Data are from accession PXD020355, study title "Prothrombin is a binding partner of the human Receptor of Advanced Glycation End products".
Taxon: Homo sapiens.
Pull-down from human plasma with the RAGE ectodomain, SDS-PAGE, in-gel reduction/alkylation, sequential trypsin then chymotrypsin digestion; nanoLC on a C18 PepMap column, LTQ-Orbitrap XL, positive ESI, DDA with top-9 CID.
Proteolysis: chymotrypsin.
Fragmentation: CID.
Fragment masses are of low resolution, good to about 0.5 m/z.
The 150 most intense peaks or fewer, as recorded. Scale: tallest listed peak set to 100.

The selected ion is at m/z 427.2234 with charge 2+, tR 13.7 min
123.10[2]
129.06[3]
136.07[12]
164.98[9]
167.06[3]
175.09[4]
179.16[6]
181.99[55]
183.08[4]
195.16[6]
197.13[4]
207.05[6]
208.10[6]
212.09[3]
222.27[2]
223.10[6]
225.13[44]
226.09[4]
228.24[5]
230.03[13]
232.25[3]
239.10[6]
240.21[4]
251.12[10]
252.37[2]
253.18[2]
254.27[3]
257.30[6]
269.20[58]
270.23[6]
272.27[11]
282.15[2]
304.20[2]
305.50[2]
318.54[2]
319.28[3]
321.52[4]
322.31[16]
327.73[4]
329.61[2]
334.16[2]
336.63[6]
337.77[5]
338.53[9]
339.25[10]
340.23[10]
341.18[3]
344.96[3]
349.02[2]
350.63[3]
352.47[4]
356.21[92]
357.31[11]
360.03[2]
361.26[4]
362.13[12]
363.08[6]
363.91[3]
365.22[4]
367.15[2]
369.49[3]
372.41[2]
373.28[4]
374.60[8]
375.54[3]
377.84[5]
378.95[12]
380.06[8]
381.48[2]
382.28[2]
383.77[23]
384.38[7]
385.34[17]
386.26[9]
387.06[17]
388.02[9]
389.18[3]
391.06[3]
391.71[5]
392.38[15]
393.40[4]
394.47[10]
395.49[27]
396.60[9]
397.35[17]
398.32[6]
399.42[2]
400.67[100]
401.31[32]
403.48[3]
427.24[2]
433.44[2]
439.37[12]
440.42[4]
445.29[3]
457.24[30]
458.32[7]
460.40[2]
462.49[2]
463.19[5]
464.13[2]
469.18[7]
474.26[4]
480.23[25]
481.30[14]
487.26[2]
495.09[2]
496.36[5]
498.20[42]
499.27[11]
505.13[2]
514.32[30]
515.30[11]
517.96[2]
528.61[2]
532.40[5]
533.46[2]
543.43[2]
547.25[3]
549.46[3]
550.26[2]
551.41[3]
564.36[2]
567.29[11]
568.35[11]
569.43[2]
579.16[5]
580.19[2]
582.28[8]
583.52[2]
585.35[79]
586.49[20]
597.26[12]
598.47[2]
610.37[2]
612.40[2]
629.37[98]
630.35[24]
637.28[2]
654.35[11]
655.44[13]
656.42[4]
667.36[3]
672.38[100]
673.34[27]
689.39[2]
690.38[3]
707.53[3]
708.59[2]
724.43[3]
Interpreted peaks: immonium Y 136.07; y1+ 181.99; b2-H2O+ 239.10; y2-H2O+ 251.12; y2+ 269.20; b3-NH3+ 339.25; b3+ 356.21; b3+ 13C 357.31; b4+ 457.24; b4+ 13C 458.32; y4-H2O+ 480.23; y4+ 498.20; y4+ 13C 499.27; b5-H2O+ 567.29; b5+ 585.35; b5+ 13C 586.49; y5+ 597.26; b6-H2O+ 654.35; b6+ 672.38; b6+ 13C 673.34
Candidate peptides: {"KQVTQSY": 0.99}
Formula: C37H60N10O13
Mass error: -2.2 ppm
Matched intensity: 39%
Protein match: Thrombospondin-1 (THBS1, P07996)
Residues: 1041-1047
Species: Homo sapiens
Stretches of unproven order: K1-Q2